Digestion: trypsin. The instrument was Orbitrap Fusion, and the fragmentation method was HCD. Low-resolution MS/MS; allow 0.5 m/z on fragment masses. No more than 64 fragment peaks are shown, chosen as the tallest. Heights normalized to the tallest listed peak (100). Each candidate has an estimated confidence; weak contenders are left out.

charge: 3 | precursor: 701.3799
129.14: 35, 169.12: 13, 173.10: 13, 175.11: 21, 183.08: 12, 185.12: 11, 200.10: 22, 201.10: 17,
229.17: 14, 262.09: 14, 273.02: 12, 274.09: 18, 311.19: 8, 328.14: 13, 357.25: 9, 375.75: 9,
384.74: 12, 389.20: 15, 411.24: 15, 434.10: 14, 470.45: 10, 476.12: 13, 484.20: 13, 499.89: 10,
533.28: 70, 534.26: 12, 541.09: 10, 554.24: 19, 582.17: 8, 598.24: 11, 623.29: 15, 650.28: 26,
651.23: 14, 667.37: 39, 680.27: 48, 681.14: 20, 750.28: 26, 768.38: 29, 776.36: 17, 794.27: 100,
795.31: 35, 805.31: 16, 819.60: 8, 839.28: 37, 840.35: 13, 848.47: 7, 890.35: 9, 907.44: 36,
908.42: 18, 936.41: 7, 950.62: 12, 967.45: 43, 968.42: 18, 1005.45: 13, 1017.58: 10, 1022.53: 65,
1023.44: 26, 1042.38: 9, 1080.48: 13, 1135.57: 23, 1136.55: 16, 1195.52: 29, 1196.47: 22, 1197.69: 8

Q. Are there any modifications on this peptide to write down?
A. Nope.

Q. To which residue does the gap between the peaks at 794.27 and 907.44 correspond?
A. The spacing comes out at 113.17. That corresponds to leucine or isoleucine (L/I), residue mass 113.08.

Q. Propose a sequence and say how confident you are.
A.
  KPVNDITAQLDINFGSLTR (0.99)

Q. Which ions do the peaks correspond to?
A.
m/z 175.11: y1+
m/z 384.74: b7++
m/z 389.20: y3+
m/z 411.24: a4+ or b8-H2O++
m/z 476.12: y4+
m/z 484.20: b9++
m/z 533.28: y5+
m/z 534.26: y5+ M+1
m/z 541.09: b10++
m/z 554.24: b5+
m/z 598.24: b11++
m/z 623.29: y11-H2O++
m/z 650.28: b6-NH3+
m/z 651.23: b6-NH3+ M+1
m/z 667.37: b6+
m/z 680.27: y6+
m/z 681.14: y6+ M+1
m/z 750.28: b7-H2O+
m/z 768.38: b7+
m/z 776.36: y7-H2O+ or b14-H2O++
m/z 794.27: y7+
m/z 795.31: y7+ M+1
m/z 839.28: b8+
m/z 840.35: b8+ M+1
m/z 848.47: b16-H2O++
m/z 907.44: y8+
m/z 908.42: y8+ M+1
m/z 967.45: b9+
m/z 968.42: b9+ M+1
m/z 1005.45: y9-NH3+
m/z 1022.53: y9+
m/z 1023.44: y9+ M+1
m/z 1080.48: b10+
m/z 1135.57: y10+
m/z 1136.55: y10+ M+1
m/z 1195.52: b11+
m/z 1196.47: b11+ M+1

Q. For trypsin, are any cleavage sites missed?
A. No, none.